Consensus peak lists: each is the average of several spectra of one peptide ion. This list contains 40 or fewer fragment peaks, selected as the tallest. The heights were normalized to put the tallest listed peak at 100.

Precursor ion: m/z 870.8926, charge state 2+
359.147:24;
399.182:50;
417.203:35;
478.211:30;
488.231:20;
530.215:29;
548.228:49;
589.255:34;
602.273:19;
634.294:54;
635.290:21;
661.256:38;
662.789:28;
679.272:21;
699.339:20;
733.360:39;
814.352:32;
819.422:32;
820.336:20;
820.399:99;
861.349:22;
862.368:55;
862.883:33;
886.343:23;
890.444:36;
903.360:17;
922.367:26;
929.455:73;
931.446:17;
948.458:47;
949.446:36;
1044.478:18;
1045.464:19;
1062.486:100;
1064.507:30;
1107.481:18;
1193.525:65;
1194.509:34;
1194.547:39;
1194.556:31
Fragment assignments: 1062.486 y(9), 820.399 y(7), 1193.525 y(10), 862.368 parent-NH3++, 634.294 y(5), 399.182 b(4)-H2O, 548.228 b(5), 948.458 y(8), 1194.547 y(10) iso1, 733.360 y(6), 661.256 b(6)-H2O, 949.446 y(8) iso1, 417.203 b(4), 1194.509 y(10) iso1, 862.883 parent-NH3++ iso1, 530.215 b(5)-H2O, 662.789 y(11)++, 359.147 int QET, 679.272 b(6), 635.290 y(5) iso1, 488.231 y(4)-H2O, 1045.464 y(9)-NH3, 1107.481 b(10), 1044.478 y(9)-H2O, 931.446 y(8)-NH3, 903.360 b(8)-H2O
Leading candidate: ESSLMMNQSVQETEK (confident, 99%)
Modifications: none
Chemical formula: C69H117N19O29S2

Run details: Organism(s): Zea mays. Ion dissociation was performed by CID.